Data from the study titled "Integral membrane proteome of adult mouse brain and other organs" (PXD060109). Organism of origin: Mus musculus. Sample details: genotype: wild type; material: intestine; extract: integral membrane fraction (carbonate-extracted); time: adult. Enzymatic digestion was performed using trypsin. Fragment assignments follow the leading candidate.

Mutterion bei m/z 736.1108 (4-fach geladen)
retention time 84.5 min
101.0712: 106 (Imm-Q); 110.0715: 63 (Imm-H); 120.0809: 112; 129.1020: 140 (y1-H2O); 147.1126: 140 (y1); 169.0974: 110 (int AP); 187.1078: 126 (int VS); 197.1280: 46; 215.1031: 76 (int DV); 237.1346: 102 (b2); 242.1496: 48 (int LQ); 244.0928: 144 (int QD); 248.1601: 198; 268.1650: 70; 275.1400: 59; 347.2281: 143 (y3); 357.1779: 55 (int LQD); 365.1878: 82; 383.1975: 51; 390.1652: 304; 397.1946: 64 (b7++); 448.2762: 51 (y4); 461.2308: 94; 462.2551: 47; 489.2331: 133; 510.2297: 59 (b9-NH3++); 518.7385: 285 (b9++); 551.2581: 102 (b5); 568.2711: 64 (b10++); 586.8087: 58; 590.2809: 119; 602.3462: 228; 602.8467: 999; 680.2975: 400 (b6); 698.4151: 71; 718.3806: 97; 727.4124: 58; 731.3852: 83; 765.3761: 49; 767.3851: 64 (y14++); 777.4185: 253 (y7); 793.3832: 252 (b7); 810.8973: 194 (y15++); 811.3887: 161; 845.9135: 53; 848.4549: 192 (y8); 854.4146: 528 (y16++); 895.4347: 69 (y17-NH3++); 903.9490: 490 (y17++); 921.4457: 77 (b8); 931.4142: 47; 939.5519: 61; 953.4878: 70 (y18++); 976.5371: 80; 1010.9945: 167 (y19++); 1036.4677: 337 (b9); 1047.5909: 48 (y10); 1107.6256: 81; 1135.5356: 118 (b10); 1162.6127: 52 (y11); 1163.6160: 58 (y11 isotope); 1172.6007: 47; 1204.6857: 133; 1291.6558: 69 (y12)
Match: VHQGEELQDVVSSNQEDAKAPTMTSLK
Match probability: 0.99
Theoretical neutral mass: 2940.4135 Da
Mass error: +0.2 ppm
Cleavages seen: 18 of 26
Protein's organism: Mus musculus
Precursor neutral mass: 2940.414 Da